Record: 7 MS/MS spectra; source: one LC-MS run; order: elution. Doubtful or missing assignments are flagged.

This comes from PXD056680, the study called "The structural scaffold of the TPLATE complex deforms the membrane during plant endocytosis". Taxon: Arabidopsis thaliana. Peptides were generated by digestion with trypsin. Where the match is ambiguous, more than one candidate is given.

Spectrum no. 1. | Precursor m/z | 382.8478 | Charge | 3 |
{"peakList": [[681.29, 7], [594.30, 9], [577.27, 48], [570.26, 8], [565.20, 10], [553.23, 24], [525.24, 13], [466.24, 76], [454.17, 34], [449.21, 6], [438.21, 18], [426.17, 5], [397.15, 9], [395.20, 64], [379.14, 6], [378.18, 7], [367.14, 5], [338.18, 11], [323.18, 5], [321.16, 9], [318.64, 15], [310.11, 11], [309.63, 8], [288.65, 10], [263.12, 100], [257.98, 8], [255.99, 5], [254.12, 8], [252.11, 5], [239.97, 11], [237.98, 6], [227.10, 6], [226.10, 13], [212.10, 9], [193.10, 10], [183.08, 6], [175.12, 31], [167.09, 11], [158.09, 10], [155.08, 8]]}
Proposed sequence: SDH(cam)GVQAGYR
Match confidence: 35%
Alternative assignments: (cam)-SDHGVQAGYR [30%]; other [35%]
The site of the modification is ambiguous.
Annotation for the first candidate:
| m/z | ion |
|---|---|
| 158.09 | y1-17 |
| 175.12 | y1 |
| 252.11 | H(cam)G internal |
| 310.11 | DH(cam) internal |
| 321.16 | y2-17 |
| 338.18 | y2 |
| 367.14 | DH(cam)G internal |
| 378.18 | y3-17 |
| 379.14 | b3-18 |
| 395.20 | y3 |
| 397.15 | b3 |
| 426.17 | a4 |
| 449.21 | y4-17 |
| 454.17 | b4 |
| 466.24 | y4 |
| 525.24 | a5 |
| 553.23 | b5 |
| 577.27 | y5-17 |
| 594.30 | y5 |
| 681.29 | b6 |

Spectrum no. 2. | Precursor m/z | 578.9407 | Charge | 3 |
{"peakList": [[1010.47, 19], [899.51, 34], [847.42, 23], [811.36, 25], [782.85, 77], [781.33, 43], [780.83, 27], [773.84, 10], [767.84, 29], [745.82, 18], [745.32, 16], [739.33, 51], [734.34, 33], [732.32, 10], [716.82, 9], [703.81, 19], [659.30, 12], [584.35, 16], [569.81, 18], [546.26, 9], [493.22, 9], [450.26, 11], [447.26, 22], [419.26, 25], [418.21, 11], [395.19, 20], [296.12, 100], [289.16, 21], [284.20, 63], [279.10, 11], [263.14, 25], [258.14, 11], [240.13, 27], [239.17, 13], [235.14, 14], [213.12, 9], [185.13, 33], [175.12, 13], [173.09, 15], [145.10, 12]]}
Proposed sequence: (cam)-LSASDGHYISTQGEGR
Match confidence: 75%
Alternative assignments: other [25%]
Annotation:
| m/z | ion |
|---|---|
| 175.12 | y1 |
| 240.13 | b2-18 |
| 258.14 | b2 |
| 418.21 | y4 |
| 546.26 | y5 |
| 659.30 | b12(2+) |
| 703.81 | y13(2+) |
| 734.34 | y7 |
| 739.33 | y14(2+) |
| 773.84 | y15-18(2+) |
| 780.83 | b15(2+) |
| 781.33 | b15(2+) isotope |
| 782.85 | y15(2+) |
| 847.42 | y8 |
| 1010.47 | y9 |

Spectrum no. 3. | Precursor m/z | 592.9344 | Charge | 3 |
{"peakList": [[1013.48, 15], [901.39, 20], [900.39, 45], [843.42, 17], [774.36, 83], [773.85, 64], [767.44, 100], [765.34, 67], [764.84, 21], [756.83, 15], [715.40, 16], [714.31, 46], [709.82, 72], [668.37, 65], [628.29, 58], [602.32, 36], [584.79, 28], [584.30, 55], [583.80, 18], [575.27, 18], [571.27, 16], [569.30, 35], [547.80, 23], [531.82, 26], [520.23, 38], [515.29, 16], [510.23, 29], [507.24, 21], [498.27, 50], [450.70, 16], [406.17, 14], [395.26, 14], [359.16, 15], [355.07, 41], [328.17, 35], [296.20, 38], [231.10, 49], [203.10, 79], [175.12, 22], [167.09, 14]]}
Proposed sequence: TEQYNQLWH(cam)GC(cam)QR
Match confidence: 75%
Alternative assignments: other [25%]
Annotation:
| m/z | ion |
|---|---|
| 175.12 | y1 |
| 203.10 | a2 |
| 231.10 | b2 |
| 359.16 | b3 |
| 406.17 | QYN internal |
| 450.70 | y6(2+) |
| 507.24 | y7(2+) |
| 520.23 | y4 |
| 571.27 | y8(2+) |
| 628.29 | y9(2+) |
| 709.82 | y10(2+) |
| 714.31 | y5 |
| 765.34 | y11-17(2+) |
| 773.85 | y11(2+) |
| 774.36 | y11(2+) isotope |
| 900.39 | y6 |
| 1013.48 | y7 |

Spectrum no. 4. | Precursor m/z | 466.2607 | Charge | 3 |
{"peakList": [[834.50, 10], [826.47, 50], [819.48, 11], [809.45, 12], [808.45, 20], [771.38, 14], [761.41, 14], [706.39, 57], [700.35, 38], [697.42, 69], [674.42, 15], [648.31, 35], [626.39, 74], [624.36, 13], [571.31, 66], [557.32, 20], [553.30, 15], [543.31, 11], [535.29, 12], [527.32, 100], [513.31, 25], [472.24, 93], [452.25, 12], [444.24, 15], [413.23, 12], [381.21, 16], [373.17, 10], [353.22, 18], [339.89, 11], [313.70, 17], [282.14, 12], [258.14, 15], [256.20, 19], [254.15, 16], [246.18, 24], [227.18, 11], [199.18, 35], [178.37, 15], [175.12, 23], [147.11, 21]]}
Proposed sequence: KEDVVEAVE(-h2o)GIVK
Match confidence: 85%
Alternative assignments: other [15%]
Annotation:
| m/z | ion |
|---|---|
| 147.11 | y1 |
| 246.18 | y2 |
| 258.14 | b2 |
| 282.14 | AVE(-h2o) internal |
| 313.70 | y6(2+) |
| 373.17 | b3 |
| 381.21 | VE(-h2o)GI internal |
| 444.24 | a4 |
| 472.24 | b4 |
| 527.32 | y5 |
| 543.31 | a5 |
| 553.30 | b5-18 |
| 571.31 | b5 |
| 626.39 | y6 |
| 697.42 | y7 |
| 700.35 | b6 |
| 771.38 | b7 |
| 808.45 | y8-18 |
| 809.45 | y8-17 |
| 826.47 | y8 |

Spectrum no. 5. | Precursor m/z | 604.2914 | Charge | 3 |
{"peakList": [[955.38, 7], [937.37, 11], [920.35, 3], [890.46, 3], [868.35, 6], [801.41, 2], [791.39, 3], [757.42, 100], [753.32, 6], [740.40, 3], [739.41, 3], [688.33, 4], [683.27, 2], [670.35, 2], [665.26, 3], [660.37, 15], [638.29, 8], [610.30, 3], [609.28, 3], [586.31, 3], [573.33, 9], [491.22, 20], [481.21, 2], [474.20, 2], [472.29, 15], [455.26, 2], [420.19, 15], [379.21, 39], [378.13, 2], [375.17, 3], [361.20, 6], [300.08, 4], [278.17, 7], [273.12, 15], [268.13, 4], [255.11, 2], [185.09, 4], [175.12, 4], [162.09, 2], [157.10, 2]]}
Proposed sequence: (cam)-SQFAFDDSVPSTPLSR
Match confidence: 70%
Alternative assignments: other [30%]
Annotation:
| m/z | ion |
|---|---|
| 157.10 | PS-28 internal |
| 175.12 | y1 |
| 185.09 | PS internal |
| 255.11 | b2-18 |
| 273.12 | b2 |
| 278.17 | y5-18(2+) |
| 378.13 | FDD internal |
| 379.21 | y7(2+) |
| 420.19 | b3 |
| 455.26 | y4-17 |
| 472.29 | y4 |
| 474.20 | b4-17 |
| 481.21 | FAFD internal |
| 491.22 | b4 |
| 573.33 | y5 |
| 610.30 | a5 |
| 638.29 | b5 |
| 660.37 | y6 |
| 739.41 | y7-18 |
| 753.32 | b6 |
| 757.42 | y7 |
| 868.35 | b7 |
| 937.37 | b8-18 |
| 955.38 | b8 |

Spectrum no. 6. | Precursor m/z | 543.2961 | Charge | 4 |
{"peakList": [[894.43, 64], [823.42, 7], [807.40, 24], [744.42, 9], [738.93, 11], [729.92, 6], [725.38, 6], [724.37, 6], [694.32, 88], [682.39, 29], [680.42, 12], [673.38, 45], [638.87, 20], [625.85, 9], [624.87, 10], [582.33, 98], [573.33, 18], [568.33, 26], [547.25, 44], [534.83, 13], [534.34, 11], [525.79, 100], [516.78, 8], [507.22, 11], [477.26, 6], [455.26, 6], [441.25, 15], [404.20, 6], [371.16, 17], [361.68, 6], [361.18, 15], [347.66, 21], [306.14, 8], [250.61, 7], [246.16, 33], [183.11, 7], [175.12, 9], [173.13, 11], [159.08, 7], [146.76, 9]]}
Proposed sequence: RGQKPLPGTDIISLFE(cam)DAR
Match confidence: 75%
Alternative assignments: other [25%]
Annotation:
| m/z | ion |
|---|---|
| 159.08 | GT internal |
| 175.12 | y1 |
| 246.16 | y2 |
| 347.66 | y5(2+) |
| 361.18 | y3 |
| 371.16 | PGTD internal |
| 404.20 | y6(2+) |
| 455.26 | b13(3+) |
| 516.78 | b10-18(2+) |
| 525.79 | b10(2+) |
| 547.25 | y4 |
| 573.33 | b11-18(2+) |
| 582.33 | b11(2+) |
| 638.87 | b12(2+) |
| 673.38 | b13-18(2+) |
| 680.42 | b6 |
| 682.39 | b13(2+) |
| 694.32 | y5 |
| 729.92 | b14-18(2+) |
| 738.93 | b14(2+) |
| 807.40 | y6 |
| 894.43 | y7 |

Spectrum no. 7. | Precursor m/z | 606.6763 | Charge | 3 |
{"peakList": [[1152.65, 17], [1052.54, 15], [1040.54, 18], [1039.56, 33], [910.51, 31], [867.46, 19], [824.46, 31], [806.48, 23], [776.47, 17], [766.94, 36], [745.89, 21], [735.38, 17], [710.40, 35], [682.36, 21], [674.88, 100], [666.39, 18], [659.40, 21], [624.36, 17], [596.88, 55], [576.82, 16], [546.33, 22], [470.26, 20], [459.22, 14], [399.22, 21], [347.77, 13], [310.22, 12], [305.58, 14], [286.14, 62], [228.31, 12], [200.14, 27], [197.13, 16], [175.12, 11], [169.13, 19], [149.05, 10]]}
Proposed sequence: (cam)-IDIAPVLEGAVQHIASK
Match confidence: 35%
Alternative assignments: other [65%]
Annotation:
| m/z | ion |
|---|---|
| 169.13 | PV-28 internal |
| 197.13 | PV internal |
| 286.14 | b2 |
| 399.22 | b3 |
| 470.26 | b4 |
| 576.82 | y11(2+) |
| 666.39 | b6 |
| 674.88 | y13(2+) |
| 710.40 | y14(2+) |
| 766.94 | y15(2+) |
| 824.46 | y16(2+) |
| 910.51 | y9 |
| 1039.56 | y10 |
| 1152.65 | y11 |